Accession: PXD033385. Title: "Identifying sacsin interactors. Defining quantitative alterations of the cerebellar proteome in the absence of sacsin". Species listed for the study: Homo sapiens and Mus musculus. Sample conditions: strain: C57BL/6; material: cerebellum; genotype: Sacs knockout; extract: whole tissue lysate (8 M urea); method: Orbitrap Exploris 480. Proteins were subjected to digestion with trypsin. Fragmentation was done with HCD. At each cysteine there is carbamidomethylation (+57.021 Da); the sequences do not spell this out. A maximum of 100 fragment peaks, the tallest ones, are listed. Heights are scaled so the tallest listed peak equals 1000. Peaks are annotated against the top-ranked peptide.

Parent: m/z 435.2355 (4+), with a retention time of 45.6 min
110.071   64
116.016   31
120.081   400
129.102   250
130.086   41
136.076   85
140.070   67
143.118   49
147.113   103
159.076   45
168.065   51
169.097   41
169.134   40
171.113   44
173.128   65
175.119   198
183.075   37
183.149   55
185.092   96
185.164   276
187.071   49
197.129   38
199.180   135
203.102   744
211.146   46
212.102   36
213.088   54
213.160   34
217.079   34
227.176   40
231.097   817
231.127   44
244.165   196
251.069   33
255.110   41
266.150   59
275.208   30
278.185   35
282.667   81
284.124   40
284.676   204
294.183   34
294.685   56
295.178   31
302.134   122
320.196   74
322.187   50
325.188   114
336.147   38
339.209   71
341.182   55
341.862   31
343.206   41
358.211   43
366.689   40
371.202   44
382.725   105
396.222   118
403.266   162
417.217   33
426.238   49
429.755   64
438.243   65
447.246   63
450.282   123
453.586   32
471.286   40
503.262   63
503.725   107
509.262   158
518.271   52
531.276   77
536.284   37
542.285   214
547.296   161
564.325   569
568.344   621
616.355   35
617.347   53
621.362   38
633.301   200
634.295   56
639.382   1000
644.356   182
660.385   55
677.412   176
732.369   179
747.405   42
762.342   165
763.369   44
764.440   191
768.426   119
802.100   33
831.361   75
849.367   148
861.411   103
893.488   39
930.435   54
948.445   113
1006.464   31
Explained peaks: y1 +K at 147.113; y3 +FR at 450.282; y4 +N at 564.325; y4++ at 282.667; y5 +L at 677.412; y5++ at 339.209; y6 +S at 764.440; y6++ at 382.725; y7 +E at 893.488; y7++ at 447.246; y12+++ at 509.262; y13+++ +V at 542.285; b2 +LV at 213.160; y1-H2O at 129.102; y1-NH3 at 130.086; y4-NH3 at 547.296; y5-NH3 at 660.385; y7-H2O++ at 438.243; a2 at 185.164; int VDR at 371.202; int DRVF at 518.271; imm. F at 120.081
Putative peptide: LVDRVFDESLNFRK - confident, 99%
Formula: C78H124N22O23; Monoisotopic mass: 1736.9210 Da; Explained intensity: 28%; Bonds covered: 8 of 13; Observed mass: 1736.913 Da; Stretches of unproven order: D3-D7, F12-R13